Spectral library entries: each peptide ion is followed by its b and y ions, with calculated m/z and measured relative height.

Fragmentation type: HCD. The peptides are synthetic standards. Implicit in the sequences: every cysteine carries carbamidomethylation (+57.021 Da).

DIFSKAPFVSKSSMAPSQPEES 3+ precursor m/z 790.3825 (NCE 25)
106.050 = 541 (y1); 229.118 = 1321 (b2); 235.092 = 596 (y2); 376.187 = 623 (b3); 461.188 = 9999 (y4); 463.219 = 849 (b4); 589.246 = 343 (y5); 591.314 = 636 (b5); 662.351 = 2186 (b6); 759.404 = 451 (b7)
763.390 = 1421 (b14++); 773.331 = 3286 (y7); 798.908 = 2278 (b15++); 844.368 = 887 (y8); 890.951 = 1085 (b17++); 906.472 = 1389 (b8); 954.980 = 7597 (b18++); 1005.540 = 1875 (b9); 1068.027 = 1229 (b20++)

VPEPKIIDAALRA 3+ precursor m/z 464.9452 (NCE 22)
197.128 = 1648 (b2); 246.156 = 304 (y2); 251.161 = 275 (y5++); 308.674 = 249 (y6++); 326.171 = 915 (b3); 359.240 = 822 (y3); 365.216 = 461 (y7++); 389.247 = 807 (b7++); 430.277 = 1994 (y4); 446.761 = 865 (b8++)
482.279 = 473 (b9++); 485.806 = 369 (y9++); 501.314 = 2725 (y5); 534.332 = 7982 (y10++); 551.319 = 255 (b5); 598.854 = 2538 (y11++); 616.341 = 3312 (y6); 647.380 = 9999 (y12++); 664.403 = 324 (b6); 729.425 = 1171 (y7)
842.509 = 694 (y8); 1067.657 = 426 (y10)

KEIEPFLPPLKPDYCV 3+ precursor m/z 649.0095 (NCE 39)
118.086 = 5636 (y1); 258.145 = 1719 (b2); 278.117 = 4770 (y2); 371.229 = 2835 (b3); 441.180 = 1599 (y3); 496.250 = 1333 (y8++); 500.271 = 5882 (b4); 544.776 = 2996 (y9++); 597.324 = 3983 (b5); 653.260 = 7069 (y5)
744.393 = 9999 (b6); 781.355 = 2813 (y6); 857.477 = 3920 (b7); 991.492 = 4822 (y8); 1088.544 = 3302 (y9)

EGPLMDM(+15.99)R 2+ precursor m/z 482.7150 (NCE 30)
175.119 = 1045 (y1); 187.071 = 492 (b2); 284.124 = 485 (b3); 322.154 = 5737 (y2); 389.683 = 5932 (y6++); 418.194 = 481 (y7++); 437.181 = 6352 (y3); 568.222 = 9999 (y4); 681.306 = 3100 (y5); 778.359 = 1078 (y6)
835.380 = 154 (y7)